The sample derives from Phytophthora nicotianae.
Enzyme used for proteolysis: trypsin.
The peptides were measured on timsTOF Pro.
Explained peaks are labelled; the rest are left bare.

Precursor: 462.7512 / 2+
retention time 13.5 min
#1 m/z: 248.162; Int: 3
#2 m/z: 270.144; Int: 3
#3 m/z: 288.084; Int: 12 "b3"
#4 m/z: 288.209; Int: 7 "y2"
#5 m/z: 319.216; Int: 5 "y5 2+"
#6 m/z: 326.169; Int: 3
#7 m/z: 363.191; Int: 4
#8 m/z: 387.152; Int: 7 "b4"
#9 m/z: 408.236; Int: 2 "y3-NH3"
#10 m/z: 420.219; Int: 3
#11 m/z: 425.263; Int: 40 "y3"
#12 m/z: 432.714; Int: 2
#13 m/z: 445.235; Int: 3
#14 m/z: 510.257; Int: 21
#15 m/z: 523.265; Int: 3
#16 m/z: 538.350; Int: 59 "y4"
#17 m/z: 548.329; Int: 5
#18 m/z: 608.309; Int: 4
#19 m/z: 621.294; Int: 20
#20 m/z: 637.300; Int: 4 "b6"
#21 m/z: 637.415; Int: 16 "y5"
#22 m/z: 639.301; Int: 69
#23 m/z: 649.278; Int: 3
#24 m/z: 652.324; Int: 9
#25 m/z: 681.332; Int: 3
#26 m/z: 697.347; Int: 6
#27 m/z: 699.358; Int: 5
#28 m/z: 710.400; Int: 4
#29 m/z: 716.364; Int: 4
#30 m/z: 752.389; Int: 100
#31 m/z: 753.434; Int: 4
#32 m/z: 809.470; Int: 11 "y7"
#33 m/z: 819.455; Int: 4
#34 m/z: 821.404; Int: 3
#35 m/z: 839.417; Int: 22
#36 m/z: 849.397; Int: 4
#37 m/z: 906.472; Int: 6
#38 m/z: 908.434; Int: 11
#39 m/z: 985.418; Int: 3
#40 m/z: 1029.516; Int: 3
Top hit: DGDVIHIR (prob. 99%)
Calculated mass: 923.4825 Da | Precursor mass error: +5.8 ppm | Explained intensity: 33% | Bonds covered: 5 of 7 | Precursor neutral mass: 923.488 Da